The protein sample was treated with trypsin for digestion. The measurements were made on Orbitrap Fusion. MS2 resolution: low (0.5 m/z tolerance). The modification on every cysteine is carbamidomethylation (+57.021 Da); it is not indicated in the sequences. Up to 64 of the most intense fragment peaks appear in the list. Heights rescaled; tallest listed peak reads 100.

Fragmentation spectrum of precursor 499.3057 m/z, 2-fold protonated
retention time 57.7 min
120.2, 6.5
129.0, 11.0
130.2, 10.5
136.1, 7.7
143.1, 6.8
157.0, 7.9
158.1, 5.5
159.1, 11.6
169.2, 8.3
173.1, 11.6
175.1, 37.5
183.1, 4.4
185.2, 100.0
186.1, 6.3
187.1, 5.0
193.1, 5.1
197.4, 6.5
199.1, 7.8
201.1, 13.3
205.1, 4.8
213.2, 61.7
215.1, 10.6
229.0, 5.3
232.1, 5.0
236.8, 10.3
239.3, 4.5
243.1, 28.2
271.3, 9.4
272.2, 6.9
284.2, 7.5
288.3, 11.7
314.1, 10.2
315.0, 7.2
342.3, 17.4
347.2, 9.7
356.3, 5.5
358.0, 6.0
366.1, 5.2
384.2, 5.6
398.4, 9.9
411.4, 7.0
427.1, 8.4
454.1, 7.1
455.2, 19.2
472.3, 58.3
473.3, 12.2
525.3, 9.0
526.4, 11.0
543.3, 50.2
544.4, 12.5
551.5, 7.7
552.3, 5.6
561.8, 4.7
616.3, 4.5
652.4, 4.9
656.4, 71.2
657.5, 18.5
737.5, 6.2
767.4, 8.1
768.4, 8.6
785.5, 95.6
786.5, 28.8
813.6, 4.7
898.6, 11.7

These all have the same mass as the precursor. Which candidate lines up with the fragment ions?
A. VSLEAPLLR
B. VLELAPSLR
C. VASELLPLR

B
In terms of matched b and y ions, the counts are 4 for A, 13 for B and 3 for C.

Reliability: secure, 99%
Identified fragments: 175.1 = y_1; 288.3 = y_2; 472.3 = y_4; 236.8 = y_4^2+; 543.3 = y_5; 656.4 = y_6; 785.5 = y_7; 898.6 = y_8; 213.2 = b_2; 342.3 = b_3; 526.4 = b_5; 271.3 = y_2-NH3; 767.4 = y_7-H2O; 768.4 = y_7-NH3; 185.2 = a_2; 314.1 = a_3; 455.2 = b_4 or y_4-NH3; 473.3 = y_4 M+1; 544.4 = y_5 M+1; 657.5 = y_6 M+1; 786.5 = y_7 M+1